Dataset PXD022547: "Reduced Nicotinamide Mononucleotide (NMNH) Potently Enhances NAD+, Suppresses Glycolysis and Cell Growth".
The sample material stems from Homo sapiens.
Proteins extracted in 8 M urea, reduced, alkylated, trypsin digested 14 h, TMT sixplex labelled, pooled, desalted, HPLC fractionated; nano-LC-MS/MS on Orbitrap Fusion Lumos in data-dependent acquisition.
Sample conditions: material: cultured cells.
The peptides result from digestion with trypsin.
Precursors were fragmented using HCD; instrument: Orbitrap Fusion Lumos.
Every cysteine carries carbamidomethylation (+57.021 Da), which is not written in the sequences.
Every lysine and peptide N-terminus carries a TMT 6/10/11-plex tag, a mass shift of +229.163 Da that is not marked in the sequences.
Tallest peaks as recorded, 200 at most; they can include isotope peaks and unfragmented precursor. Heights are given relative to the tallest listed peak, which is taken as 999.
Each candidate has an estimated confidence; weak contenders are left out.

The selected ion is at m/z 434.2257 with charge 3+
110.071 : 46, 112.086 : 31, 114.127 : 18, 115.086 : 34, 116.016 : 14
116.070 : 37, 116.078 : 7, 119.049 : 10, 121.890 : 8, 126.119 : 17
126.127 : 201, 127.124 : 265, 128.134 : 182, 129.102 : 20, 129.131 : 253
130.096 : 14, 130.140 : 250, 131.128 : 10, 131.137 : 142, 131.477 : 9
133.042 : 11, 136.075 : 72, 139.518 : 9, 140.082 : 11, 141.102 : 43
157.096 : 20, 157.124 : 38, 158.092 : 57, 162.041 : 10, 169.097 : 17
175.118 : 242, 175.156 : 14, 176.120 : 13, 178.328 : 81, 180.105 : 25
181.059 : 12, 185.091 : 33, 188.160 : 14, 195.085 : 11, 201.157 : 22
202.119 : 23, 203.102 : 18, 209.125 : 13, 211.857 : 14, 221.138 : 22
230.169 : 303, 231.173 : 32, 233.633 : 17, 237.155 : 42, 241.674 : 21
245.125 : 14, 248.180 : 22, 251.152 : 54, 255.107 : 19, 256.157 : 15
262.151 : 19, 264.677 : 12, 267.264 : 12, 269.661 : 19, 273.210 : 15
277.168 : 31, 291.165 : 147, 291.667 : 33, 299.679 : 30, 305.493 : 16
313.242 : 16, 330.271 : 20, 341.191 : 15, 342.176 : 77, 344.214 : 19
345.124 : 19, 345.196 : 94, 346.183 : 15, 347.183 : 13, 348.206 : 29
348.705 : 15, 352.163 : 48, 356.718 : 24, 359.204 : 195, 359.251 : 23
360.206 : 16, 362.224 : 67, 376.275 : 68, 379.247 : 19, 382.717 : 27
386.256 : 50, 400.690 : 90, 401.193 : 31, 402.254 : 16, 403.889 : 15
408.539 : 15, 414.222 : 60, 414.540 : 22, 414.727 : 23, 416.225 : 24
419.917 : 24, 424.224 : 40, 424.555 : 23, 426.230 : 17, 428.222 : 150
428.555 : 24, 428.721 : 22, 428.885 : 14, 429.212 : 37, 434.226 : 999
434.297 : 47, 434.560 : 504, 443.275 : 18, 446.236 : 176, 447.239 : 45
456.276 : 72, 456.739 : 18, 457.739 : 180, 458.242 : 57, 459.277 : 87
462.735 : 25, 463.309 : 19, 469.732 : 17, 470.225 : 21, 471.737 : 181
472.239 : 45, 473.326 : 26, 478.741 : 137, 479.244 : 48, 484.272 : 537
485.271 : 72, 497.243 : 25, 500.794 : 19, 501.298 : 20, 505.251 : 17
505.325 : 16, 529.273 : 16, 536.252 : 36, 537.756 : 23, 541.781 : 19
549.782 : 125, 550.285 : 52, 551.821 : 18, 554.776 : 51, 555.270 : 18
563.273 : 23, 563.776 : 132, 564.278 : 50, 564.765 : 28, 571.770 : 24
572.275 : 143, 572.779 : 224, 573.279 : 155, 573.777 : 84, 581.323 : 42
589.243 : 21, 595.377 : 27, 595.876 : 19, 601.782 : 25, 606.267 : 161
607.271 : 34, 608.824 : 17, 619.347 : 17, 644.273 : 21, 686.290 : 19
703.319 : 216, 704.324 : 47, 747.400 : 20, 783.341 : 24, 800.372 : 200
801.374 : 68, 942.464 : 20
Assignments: 175.118: y1; 262.151: y2; 359.204: y3; 180.105: y3(2+); 446.236: y4; 606.267: y5; 703.319: y6; 352.163: y6(2+); 800.372: y7; 400.690: y7(2+); 478.741: y8(2+); 345.196: b1; 501.298: b2; 251.152: b2(2+); 299.679: b3(2+); 348.206: b4(2+); 428.222: b5(2+); 942.464: b6; 471.737: b6(2+); 563.776: b8(2+); 158.092: y1-NH3; 245.125: y2-NH3; 341.191: y3-H2O; 342.176: y3-NH3; 429.212: y4-NH3; 589.243: y5-NH3; 686.290: y6-NH3; 783.341: y7-NH3; 469.732: y8-H2O(2+); 470.225: y8-NH3(2+); 484.272: b2-NH3; 581.323: b3-NH3; 291.165: b3-NH3(2+); 462.735: b6-H2O(2+); 554.776: b8-H2O(2+); 555.270: b8-NH3(2+); 434.226: parent(3+); 157.096: SP-CO internal; 185.091: SP internal; 345.124: PCS internal; 112.086: Imm-R-NH3; 133.042: Imm-C(cam); 230.169: intact tag; 126.119: reporter; 126.127: reporter; 127.124: reporter; 128.134: reporter; 129.131: reporter; 130.140: reporter; 131.137: reporter; 176.120: y1 13C; 231.173: intact tag 13C; 291.667: b3-NH3(2+) 13C; 348.705: b4(2+) 13C; 360.206: y3 13C; 401.193: y7(2+) 13C; 428.721: b5(2+) 13C; 434.560: parent(3+) 13C; 447.239: y4 13C; 472.239: b6(2+) 13C; 479.244: y8(2+) 13C; 485.271: b2-NH3 13C; 564.278: b8(2+) 13C; 607.271: y5 13C; 704.324: y6 13C; 801.374: y7 13C
Interpretation: DRPPCSPSR
ID confidence: high, 99%
Modifications: only the fixed ones | Formula: C50[13C]4H90N17[15N]O17S | Calculated mass: 1299.6557 Da | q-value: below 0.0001 | Taxon: Homo sapiens | Residues the ladder does not order: none